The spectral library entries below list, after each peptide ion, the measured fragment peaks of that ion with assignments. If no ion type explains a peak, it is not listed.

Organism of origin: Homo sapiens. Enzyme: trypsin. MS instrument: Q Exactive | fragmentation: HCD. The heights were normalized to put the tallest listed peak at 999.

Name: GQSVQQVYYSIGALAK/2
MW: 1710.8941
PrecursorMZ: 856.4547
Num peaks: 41
101.071 106 imm Q
129.066 91 GA internal
129.102 196 y1-H2O+
130.086 54 y1-NH3+
136.076 121 imm Y
147.113 100 y1+
159.113 126 SV-CO internal
169.061 162 b2-NH3+
186.087 442 b2+
187.108 100 SV internal
218.150 146 y2+
228.134 108 VQ internal
242.150 49 IGA internal
255.109 560 b3-H2O+
256.093 85 b3-NH3+
257.124 138 QQ internal
273.119 331 b3+
297.155 64 QSV-H2O internal
315.166 139 QSV internal
331.234 127 y3+
354.177 303 b4-H2O+
356.193 94 VQQ internal
372.187 63 b4+
402.271 95 y4+
443.224 63 QSVQ internal
459.292 380 y5+
482.234 51 b5-H2O+
483.221 55 b5-NH3+
572.376 153 y6+
659.408 415 y7+
661.858 128 y12-H2O++
709.363 55 b7-H2O+
822.471 447 y8+
985.534 999 y9+
1084.603 508 y10+
1195.634 145 y11-NH3+
1212.661 409 y11+
1323.697 216 y12-NH3+
1340.720 372 y12+
1439.790 57 y13+
1526.825 75 y14+
Certainty: high, 99%

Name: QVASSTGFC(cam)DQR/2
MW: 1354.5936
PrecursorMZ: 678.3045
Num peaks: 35
101.071 41 a1+
120.081 27 imm F
131.081 74 AS-CO internal
141.066 21 AS-H2O internal
159.076 53 AS internal
175.119 88 y1+
200.139 547 a2+
210.124 171 b2-H2O+
211.108 61 b2-NH3+
228.134 195 b2+
281.160 88 b3-H2O+
282.145 147 b3-NH3+
286.151 24 y2-NH3+
299.171 89 b3+
303.177 540 y2+
368.193 37 b4-H2O+
369.176 92 b4-NH3+
418.204 52 y3+
433.185 10 y7-H2O++
442.191 18 y7++
455.224 18 b5-H2O+
561.209 19 y4-NH3+
578.233 138 y4+
669.297 268 precursor-H2O++
725.302 110 y5+
782.323 444 y6+
865.357 19 y7-H2O+
883.371 306 y7+
970.403 318 y8+
1035.418 86 b10-H2O+
1039.423 34 y9-H2O+
1057.435 395 y9+
1110.457 43 y10-H2O+
1128.472 999 y10+
1227.544 50 y11+
Certainty: high, 99%

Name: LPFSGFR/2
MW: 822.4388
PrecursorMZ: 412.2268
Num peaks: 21
112.087 24 imm R-NH3
120.081 188 imm F
158.092 39 y1-NH3+
175.119 104 y1+
183.149 119 a2+
211.144 81 b2+
217.134 337 PF-CO internal
245.128 112 PF internal
307.159 12 y5++
332.160 25 PFS internal
346.679 56 y6-H2O++
355.684 580 y6++
362.181 19 y3-NH3+
379.208 72 y3+
449.214 30 y4-NH3+
466.240 684 y4+
595.298 34 y5-H2O+
596.282 42 y5-NH3+
613.308 999 y5+
693.335 19 y6-NH3+
710.360 428 y6+
Certainty: high, 99%

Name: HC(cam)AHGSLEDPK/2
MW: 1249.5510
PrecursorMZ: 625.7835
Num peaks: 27
101.108 30 imm K
110.071 237 imm H
129.102 283 y1-H2O+
130.086 45 y1-NH3+
147.113 203 y1+
226.155 150 y2-H2O+
240.134 30 GSL-H2O internal
244.165 999 y2+
258.144 81 GSL internal
270.102 16 a2+
298.097 171 b2+
351.123 44 b3-H2O+
369.133 51 b3+
478.197 46 a4+
504.204 69 b9++
506.192 63 b4+
557.253 42 y10++
563.214 31 b5+
650.245 26 b6+
745.376 59 y7+
763.329 31 b7+
882.432 61 y8+
892.371 68 b8+
953.465 119 y9+
989.388 46 b9-H2O+
1007.397 681 b9+
1113.494 51 y10+
Certainty: high, 99%

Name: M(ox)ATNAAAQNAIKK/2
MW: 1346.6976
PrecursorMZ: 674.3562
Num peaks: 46
129.102 468 y1-H2O+
130.086 97 y1-NH3+
147.113 161 y1+
155.081 218 b2-CH4SO+
191.085 657 a2+
216.098 84 TN internal
219.080 999 b2+
242.186 37 IK internal
256.129 106 b3-CH4SO+
269.124 39 ATN-H2O internal
275.208 343 y2+
287.135 104 ATN internal
302.116 87 b3-H2O+
314.145 44 AQN internal
320.128 220 b3+
358.171 32 ATNA internal
388.291 117 y3+
416.159 95 b4-H2O+
434.171 85 b4+
441.209 87 b5-CH4SO+
459.328 84 y4+
488.180 48 b5-NH3+
505.206 282 b5+
512.246 38 b6-CH4SO+
514.795 36 y10++
556.310 135 y11-H2O++
565.318 117 y11++
573.370 191 y5+
576.244 77 b6+
600.838 42 y12++
642.354 236 precursor-CH4SO++
665.350 99 precursor-H2O++
665.845 121 precursor-NH3++
684.402 37 y6-NH3+
701.427 191 y6+
772.466 659 y7+
826.473 36 y8-NH3+
843.503 973 y8+
914.540 567 y9+
960.419 97 b10+
1011.553 89 y10-NH3+
1028.583 789 y10+
1111.621 34 y11-H2O+
1112.605 144 y11-NH3+
1129.630 589 y11+
1200.665 101 y12+
Certainty: high, 99%